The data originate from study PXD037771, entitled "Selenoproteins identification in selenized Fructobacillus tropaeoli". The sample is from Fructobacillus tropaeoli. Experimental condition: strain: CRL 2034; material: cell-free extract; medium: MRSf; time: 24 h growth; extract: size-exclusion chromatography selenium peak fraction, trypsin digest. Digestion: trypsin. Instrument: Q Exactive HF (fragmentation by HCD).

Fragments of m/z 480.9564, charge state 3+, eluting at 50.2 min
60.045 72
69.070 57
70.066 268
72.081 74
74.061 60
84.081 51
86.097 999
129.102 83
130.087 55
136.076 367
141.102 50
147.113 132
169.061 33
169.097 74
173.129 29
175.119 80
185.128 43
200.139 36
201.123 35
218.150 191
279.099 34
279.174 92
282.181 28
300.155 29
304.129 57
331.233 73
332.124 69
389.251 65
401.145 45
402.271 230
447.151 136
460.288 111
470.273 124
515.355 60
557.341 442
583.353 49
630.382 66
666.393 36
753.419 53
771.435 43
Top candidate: RIEALTSIPALTR
Certainty: secure
Elemental formula: C63H113N19O19
Calculated mass: 1439.8460 Da
From protein: Alanine--tRNA ligase (alaS, A0ABM9MYZ5)
Protein positions: 711-723
Precursor neutral mass: 1439.847 Da
Peaks accounted for: {"86.097": "L/I immonium", "557.341": "y5", "70.066": "P immonium", "470.273": "b4", "460.288": "y4", "279.174": "y5^2+", "175.119": "y1", "169.097": "PA internal", "60.045": "S immonium", "389.251": "y3", "74.061": "T immonium", "753.419": "b7-H2O", "141.102": "PA-CO internal", "583.353": "b5", "771.435": "b7", "185.128": "AL internal", "666.393": "b6-H2O", "201.123": "SI internal", "173.129": "SI-CO internal", "282.181": "IPA internal"}